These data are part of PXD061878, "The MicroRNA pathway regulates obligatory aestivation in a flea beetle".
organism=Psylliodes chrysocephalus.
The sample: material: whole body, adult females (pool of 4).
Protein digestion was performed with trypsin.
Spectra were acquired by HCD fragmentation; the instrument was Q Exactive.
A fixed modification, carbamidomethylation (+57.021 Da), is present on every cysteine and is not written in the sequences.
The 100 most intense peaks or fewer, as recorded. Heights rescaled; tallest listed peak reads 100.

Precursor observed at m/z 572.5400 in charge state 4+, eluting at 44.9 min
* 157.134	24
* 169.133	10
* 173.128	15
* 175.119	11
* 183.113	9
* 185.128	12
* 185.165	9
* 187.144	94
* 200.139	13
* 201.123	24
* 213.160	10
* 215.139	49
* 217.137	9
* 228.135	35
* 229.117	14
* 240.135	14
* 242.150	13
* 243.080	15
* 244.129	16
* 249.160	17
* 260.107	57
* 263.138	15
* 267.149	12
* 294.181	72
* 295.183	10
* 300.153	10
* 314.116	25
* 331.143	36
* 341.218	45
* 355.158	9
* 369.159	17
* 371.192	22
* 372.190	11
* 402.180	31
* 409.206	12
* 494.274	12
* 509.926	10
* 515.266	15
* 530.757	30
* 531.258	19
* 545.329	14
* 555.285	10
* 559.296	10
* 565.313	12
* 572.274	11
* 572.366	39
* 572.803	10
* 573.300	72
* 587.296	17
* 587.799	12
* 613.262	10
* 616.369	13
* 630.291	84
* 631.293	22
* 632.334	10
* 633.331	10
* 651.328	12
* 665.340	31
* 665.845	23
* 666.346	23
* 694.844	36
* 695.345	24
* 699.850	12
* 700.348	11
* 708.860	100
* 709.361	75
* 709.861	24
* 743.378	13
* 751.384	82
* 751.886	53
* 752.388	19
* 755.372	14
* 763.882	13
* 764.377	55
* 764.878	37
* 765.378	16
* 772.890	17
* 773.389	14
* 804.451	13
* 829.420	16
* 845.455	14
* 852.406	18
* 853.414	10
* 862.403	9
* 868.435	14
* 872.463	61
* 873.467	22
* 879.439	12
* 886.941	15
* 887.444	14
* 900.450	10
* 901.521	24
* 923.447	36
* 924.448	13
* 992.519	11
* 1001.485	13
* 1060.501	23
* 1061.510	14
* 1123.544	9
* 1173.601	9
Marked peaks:
y2 294.18
y3 409.21
y7 852.41
y8 923.45
y9 1060.50
y9^2 530.76
y10 1173.60
y10^2 587.30
y12^2 665.34
y13^2 708.86
y14^2 772.89
y15^2 829.42
y16^2 886.94
b2 260.11
b3 331.14
b4 402.18
b5 515.27
b6 630.29
b7 743.38
y13-H2O^2 699.85
y14-H2O^2 763.88
y14-NH3^2 764.38
b2-NH3 243.08
b3-NH3 314.12
b6-NH3 613.26
internal AL-CO 157.13
internal AL 185.13
internal VL-CO 185.17
internal LD-CO 201.12
internal VL 213.16
internal LD 229.12
internal LQ 242.15
internal KD 244.13
internal ALD 300.15
internal AALD 371.19
internal QSGV 372.19
y2 M+1 295.18
y9^2 M+1 531.26
y10^2 M+1 587.80
b6 M+1 631.29
y12^2 M+1 665.85
y12^2 M+2 666.35
y13-H2O^2 M+1 700.35
y13^2 M+1 709.36
y13^2 M+2 709.86
y14-NH3^2 M+1 764.88
y14-NH3^2 M+2 765.38
y14^2 M+1 773.39
y7 M+1 853.41
y16^2 M+1 887.44
y8 M+1 924.45
y9 M+1 1061.51
Proposed sequence: MQAALDLQSGVLHAADEKDFK (confidence 99%)
Modified residues: none | Molecular formula: C99H159N27O33S | Error: -0.2 ppm | Explained intensity: 54% | Cleavages seen: 14 of 20 | Protein's organism: Psylliodes chrysocephalus | Neutral mass: 2286.131 Da | Order not fixed by the main ion series: M1-Q2, G10-V11, A15-K18, F20-K21